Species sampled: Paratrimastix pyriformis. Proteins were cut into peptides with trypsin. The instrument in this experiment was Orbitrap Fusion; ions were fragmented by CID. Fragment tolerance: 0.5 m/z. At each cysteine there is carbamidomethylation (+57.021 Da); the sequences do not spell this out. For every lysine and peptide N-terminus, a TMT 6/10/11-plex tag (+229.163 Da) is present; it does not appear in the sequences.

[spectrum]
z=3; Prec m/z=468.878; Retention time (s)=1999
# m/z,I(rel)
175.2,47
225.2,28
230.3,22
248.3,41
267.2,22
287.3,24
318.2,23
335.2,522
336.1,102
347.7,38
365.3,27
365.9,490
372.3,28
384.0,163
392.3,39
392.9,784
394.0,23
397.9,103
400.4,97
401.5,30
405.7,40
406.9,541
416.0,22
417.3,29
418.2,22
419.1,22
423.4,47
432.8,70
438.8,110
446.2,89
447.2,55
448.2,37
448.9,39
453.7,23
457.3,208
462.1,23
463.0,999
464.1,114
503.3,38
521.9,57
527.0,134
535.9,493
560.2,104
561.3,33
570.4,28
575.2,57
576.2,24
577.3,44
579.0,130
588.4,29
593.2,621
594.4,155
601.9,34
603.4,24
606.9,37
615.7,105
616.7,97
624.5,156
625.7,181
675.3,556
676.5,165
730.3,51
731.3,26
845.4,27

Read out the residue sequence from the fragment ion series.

Neutral mass 1403.612 Da (precursor m/z 468.878, 3+).

y series from the C-terminal end, starting value H2O + H+ (19.018):
y1 175.2: +156.2 = R
y2 335.2: +160.0 = C(+57.02)
y4 593.2: +258.0 = tentatively E + E
y5 730.3: +137.1 = H
y6 845.4: +115.1 = D
Difference between MH+ and the last y ion: 559.2 = a gap (residues unknown)

b ions, from the N-terminus, starting at a proton (1.007):
b1 287.3: +286.3 = G with the terminal +229.16
b2 400.4: +113.1 = L/I
b3 560.2: +159.8 = C(+57.02)
b4 675.3: +115.1 = D

Combined: GLCDH<258.0>CR. These steps give only the mass of each gap. L is written for L/I.

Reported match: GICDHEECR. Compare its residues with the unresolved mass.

Gap 258.0 -> EE (258.085)
The whole peptide comes to 1403.612 Da, against 1403.612 measured.

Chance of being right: 99%
Interpreted peaks: y(1)+ = 175.2 | y(2)+ = 335.2 | y(4)+ = 593.2 | y(5)+ = 730.3 | y(5)++ = 365.9 | y(6)+ = 845.4 | y(7)++ = 503.3 | b(1)+ = 287.3 | b(2)+ = 400.4 | b(3)+ = 560.2 | b(4)+ = 675.3 | b(5)++ = 406.9 | b(7)++ = 535.9 | b(8)++ = 615.7 | y(3)-H2O+ = 446.2 | b(5)-H2O++ = 397.9 | b(7)-H2O++ = 527.0 | a(2)+ = 372.3 | precursor-H2O+++ = 463.0 | b(2)+ isotope = 401.5 | b(3)+ isotope = 561.3 | y(4)+ isotope = 594.4 | b(4)+ isotope = 676.5 | y(5)+ isotope = 731.3